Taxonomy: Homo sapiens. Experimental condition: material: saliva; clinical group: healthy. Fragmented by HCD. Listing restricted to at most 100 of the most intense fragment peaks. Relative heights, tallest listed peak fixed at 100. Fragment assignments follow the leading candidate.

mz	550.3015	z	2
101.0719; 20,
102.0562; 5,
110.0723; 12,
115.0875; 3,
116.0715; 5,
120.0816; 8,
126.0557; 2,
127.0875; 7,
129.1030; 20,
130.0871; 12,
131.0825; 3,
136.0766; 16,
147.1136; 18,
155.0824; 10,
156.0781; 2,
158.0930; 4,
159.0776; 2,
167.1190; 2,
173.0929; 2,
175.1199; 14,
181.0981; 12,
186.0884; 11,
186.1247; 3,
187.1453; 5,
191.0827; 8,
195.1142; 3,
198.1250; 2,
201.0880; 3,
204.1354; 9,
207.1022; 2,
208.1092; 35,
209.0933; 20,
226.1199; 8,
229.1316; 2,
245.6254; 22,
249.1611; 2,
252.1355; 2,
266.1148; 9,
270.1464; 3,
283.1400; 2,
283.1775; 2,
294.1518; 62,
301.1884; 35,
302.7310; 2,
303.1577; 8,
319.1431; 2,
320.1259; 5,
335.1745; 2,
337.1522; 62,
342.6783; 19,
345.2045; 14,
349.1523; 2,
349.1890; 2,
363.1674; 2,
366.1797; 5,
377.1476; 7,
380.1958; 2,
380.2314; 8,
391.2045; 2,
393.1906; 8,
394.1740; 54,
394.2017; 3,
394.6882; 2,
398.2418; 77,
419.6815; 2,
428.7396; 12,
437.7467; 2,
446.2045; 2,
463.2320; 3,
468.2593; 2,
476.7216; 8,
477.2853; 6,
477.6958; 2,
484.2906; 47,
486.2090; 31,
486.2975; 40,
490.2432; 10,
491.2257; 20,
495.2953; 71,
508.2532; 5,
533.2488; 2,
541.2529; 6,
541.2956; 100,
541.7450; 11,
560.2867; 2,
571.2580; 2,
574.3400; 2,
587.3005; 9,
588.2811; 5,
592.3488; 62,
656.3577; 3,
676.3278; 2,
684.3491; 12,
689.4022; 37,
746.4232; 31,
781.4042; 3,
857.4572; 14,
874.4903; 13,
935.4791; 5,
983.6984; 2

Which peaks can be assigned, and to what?
147.11 -> y1, 204.14 -> y2, 301.19 -> y3, 398.24 -> y4, 495.30 -> y5, 592.35 -> y6, 689.40 -> y7, 345.20 -> y7^2+, 746.42 -> y8, 874.49 -> y9, 437.75 -> y9^2+, 226.12 -> b2, 508.25 -> b5, 129.10 -> y1-H2O, 130.09 -> y1-NH3, 186.12 -> y2-H2O, 283.18 -> y3-H2O, 380.23 -> y4-H2O, 857.46 -> y9-NH3, 208.11 -> b2-H2O, 209.09 -> b2-NH3, 337.15 -> b3-NH3, 393.19 -> b4-H2O, 394.17 -> b4-NH3, 490.24 -> b5-H2O, 491.23 -> b5-NH3, 587.30 -> b6-H2O, 588.28 -> b6-NH3, 684.35 -> b7-H2O, 781.40 -> b8-H2O, 935.48 -> b10-H2O, 101.07 -> a1, 198.13 -> a2, 541.30 -> prec-H2O^2+, 127.09 -> GP-CO internal, 155.08 -> GP internal, 158.09 -> QG-CO internal, 167.12 -> PP-CO internal, 186.09 -> QG internal, 195.11 -> PP internal, 252.14 -> GPP internal, 283.14 -> PQG internal, 349.19 -> GPPP internal, 380.20 -> PQGP internal

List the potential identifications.
QPQGPPPPPGK (confidence 0.99)

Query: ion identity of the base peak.
m/z 541.2956 represents prec-H2O^2+, namely the whole peptide after loss of water.

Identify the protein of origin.
Basic salivary proline-rich protein 2 (PRB2, P02812), residues 67 to 77 (other genes whose proteins hold it: 1).